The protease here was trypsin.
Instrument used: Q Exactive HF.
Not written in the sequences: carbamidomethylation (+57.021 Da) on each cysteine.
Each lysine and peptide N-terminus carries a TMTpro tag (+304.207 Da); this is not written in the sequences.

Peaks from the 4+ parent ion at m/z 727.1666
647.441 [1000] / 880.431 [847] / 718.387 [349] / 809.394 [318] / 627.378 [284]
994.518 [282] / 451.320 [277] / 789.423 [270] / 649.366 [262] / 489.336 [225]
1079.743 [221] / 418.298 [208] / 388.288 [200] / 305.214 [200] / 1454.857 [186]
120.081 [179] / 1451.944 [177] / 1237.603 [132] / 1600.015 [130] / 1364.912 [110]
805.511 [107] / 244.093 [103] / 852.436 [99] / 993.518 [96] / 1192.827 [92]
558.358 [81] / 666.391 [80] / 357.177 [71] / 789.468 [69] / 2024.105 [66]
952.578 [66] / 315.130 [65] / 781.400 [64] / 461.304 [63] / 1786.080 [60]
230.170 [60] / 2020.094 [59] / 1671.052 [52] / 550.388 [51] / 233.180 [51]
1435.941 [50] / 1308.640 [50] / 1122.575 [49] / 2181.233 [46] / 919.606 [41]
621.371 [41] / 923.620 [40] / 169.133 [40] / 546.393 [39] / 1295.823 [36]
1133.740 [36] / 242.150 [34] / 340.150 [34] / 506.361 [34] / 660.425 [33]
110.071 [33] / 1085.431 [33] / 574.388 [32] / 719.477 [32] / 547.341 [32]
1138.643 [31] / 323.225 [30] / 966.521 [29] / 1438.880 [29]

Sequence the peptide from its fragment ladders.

Precursor (4+) at m/z 727.1666: neutral mass 2904.637 Da.

Start at 19.018 (water plus a proton) and follow the y series from the C-terminus:
y1 451.320: +432.302 = K(+304.21)
y2 550.388: +99.068 = V
y3 647.441: +97.053 = P
y4 1079.743: +432.302 = K(+304.21)
y5 1192.827: +113.084 = L/I
y7 1364.912: +172.085 = a gap that fits A + T (order open)
y8 1451.944: +87.032 = S
From the final y ion to the whole peptide (MH+): 1453.70 = residues not identified by this step

b ladder from the N-terminus, baseline proton = 1.007:
b1 418.298: +417.291 = L/I with the terminal +304.21
b2 489.336: +71.038 = A
b3 649.366: +160.030 = C(+57.02)
b4 809.394: +160.028 = C(+57.02)
b5 880.431: +71.037 = A
b6 993.518: +113.087 = L/I

Between the cleavages of b 993.518 and y 1451.944, by the precursor mass: 461.19 = residues not identified by this step

These singly charged ions give only part of the sequence: LACCAL<gap 461.19>S<gap 172.085>LKPVK. L is written for L/I.

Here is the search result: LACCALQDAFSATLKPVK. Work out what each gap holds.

QDAF accounts for the 461.19 gap (calc. 461.191).
AT accounts for the 172.085 gap (calc. 172.085).
The peptide's calculated mass is 2904.639 Da.

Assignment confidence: 0.99
Peak assignments: 647.441 = y3; 880.431 = b5; 809.394 = b4; 451.320 = y1; 649.366 = b3; 489.336 = b2; 1079.743 = y4; 418.298 = b1; 305.214 = cleaved tag; 120.081 = F immonium; 1451.944 = y8; 1364.912 = y7; 244.093 = int. QD; 852.436 = a5; 993.518 = b6; 1192.827 = y5; 357.177 = int. LQD; 315.130 = int. QDA; 781.400 = a4; 550.388 = y2; 621.371 = a3; 546.393 = int. LK; 242.150 = int. LQ